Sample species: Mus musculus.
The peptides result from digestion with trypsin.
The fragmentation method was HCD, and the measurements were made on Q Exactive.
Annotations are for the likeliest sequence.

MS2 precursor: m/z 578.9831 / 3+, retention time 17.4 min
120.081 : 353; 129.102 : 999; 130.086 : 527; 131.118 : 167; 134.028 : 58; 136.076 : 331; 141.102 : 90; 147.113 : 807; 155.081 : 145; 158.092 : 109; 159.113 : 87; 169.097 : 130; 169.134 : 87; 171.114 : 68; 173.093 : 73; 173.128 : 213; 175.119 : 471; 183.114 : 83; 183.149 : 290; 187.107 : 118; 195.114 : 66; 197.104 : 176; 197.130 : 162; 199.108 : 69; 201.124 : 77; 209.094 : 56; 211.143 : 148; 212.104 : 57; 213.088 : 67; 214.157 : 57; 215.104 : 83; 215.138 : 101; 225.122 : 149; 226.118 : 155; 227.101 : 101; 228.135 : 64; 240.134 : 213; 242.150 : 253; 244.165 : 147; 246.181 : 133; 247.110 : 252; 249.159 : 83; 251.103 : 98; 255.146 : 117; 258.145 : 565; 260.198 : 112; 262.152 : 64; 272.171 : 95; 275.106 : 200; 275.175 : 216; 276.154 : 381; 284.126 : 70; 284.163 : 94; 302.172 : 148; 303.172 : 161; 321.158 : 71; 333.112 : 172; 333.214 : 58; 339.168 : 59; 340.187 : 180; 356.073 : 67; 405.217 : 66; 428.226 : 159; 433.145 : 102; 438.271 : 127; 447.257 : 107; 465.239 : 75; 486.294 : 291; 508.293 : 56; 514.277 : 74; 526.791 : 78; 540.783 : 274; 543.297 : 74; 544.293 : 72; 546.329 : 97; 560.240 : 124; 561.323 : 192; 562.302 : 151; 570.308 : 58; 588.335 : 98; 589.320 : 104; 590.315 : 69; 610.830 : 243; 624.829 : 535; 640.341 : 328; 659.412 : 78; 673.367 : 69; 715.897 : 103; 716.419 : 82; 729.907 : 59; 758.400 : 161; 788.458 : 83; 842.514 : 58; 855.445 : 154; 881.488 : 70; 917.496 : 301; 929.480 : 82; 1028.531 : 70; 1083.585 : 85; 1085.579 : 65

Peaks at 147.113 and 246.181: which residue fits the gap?
A difference of 99.068 is observed; it matches valine (V), residue mass 99.068.

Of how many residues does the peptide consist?
15 residues in total.

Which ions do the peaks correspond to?
y(1) +K at 147.113; y(2) +V at 246.181; y(3) +S at 333.214; y(5) +EV at 561.323; y(7) +IN at 788.458; y(8) +E at 917.496; y(9)²⁺ +Y at 540.783; b(2) +IN at 228.135; y(1)-H2O at 129.102; y(1)-NH3 at 130.086; y(5)-NH3 at 544.293; b(8)-H2O at 929.480; imm Y at 136.076

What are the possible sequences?
INLNISYEINEVSVK (confidence 0.99)

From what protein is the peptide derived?
BBSome complex member BBS7 (Bbs7, Q8K2G4), residues 589 to 603.